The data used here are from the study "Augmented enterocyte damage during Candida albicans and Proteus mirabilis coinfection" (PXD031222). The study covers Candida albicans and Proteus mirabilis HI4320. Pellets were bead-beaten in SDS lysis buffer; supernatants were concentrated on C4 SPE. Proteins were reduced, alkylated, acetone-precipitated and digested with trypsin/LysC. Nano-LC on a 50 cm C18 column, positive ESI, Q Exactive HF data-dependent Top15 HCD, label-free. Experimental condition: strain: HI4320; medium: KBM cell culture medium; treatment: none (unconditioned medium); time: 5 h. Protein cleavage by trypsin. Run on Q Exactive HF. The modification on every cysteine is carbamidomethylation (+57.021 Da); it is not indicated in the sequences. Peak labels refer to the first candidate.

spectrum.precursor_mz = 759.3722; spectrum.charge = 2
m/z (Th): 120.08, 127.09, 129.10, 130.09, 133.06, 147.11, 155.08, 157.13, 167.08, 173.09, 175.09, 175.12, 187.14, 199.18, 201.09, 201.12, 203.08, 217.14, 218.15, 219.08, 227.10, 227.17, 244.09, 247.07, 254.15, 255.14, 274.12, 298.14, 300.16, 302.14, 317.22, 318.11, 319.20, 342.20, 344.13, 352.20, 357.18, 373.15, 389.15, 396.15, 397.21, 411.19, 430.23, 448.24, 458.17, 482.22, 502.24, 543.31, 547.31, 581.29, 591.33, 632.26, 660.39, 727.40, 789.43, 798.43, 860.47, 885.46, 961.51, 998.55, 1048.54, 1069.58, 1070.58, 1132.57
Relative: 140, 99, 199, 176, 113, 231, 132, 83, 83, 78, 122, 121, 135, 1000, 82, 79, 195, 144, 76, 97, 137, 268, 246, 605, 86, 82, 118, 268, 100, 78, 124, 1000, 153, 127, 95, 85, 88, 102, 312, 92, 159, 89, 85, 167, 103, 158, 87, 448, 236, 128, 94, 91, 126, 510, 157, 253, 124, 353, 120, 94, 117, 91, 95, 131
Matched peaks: y1 +K 147.11; y3 +AV 317.22; y5 +PE 543.31; y7 +PS 727.40; y8 +A 798.43; y9 +S 885.46; y10 +L 998.55; y11 +A 1069.58; b2 +MD 247.07; b3 +A 318.11; y1-H2O 129.10; y1-NH3 130.09; a2 219.08; internal AMA 274.12; internal PEA 298.14; internal EAV 300.16; internal DAMA 389.15; internal PEAV 397.21; internal PSPE 411.19; internal PSPEA 482.22; internal PSPEAV 581.29; y11 M+1 1070.58
Hits:
1. MDAMALSAPSPEAVK - very strong, 99%
Molecular formula: C64H108N16O22S2 | Bond coverage: 10 of 14 | From protein: Exported protein (PMI2036, B4F0Q4) | Location: 206-220 | Species: Proteus mirabilis | Order taken from the database: M1-D2, P9-S10, P11-E12, A13-V14
Likely also present: LIDQSTAEIVETAK (2+), giving y2 218.15; b2 227.17; y3 319.20; b3 342.20; y4 448.24; y5 547.31; y6 660.39; y7 789.43; y8 860.47